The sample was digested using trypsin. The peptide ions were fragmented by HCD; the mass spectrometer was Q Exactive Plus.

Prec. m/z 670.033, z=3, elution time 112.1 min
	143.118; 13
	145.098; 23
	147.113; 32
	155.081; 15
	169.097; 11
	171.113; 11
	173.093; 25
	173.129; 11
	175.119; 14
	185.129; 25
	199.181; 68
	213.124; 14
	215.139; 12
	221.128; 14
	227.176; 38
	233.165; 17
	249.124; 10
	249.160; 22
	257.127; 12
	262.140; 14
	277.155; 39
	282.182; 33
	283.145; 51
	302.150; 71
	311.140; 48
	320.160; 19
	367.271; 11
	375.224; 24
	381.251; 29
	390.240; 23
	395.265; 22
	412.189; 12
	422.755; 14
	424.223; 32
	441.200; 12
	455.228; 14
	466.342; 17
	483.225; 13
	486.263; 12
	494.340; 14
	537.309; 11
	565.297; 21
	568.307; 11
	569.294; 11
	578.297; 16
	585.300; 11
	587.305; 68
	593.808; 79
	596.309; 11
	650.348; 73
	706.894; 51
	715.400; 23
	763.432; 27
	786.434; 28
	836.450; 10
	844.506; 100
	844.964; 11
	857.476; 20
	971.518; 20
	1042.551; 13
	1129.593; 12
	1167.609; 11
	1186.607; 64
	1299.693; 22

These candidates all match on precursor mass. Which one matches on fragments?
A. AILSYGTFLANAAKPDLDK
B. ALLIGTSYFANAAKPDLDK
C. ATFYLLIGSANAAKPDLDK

Candidate C. Matched ions (b and y): 11 for A, 11 for B and 23 for C.

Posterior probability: 0.99
Fragment ions:
593.808 → y12++
650.348 → y13++
302.150 → b3-H2O
587.305 → y5
199.181 → int. LL-CO
1186.607 → y12
706.894 → y14++
283.145 → int. FY-CO
311.140 → int. FY
277.155 → int. YL
227.176 → int. LL
147.113 → y1
424.223 → int. FYL
786.434 → y7
763.432 → y15++
173.093 → b2
375.224 → y3
715.400 → y6
390.240 → int. YLL
145.098 → a2
249.160 → int. YL-CO
1299.693 → y13
565.297 → y11++
971.518 → y9
857.476 → y8
320.160 → b3
578.297 → b5-H2O
155.081 → b2-H2O
221.128 → int. TF-CO
262.140 → y2
455.228 → a4
143.118 → int. IG-CO
1042.551 → y10
483.225 → b4
1129.593 → y11
486.263 → y9++
441.200 → int. PDLD
412.189 → int. TFY
257.127 → int. ANA
596.309 → b5
537.309 → int. FYLL
844.964 → y16++
569.294 → y5-H2O
585.300 → y12-NH3++
171.113 → int. IG
249.124 → int. TF
836.450 → y16-NH3++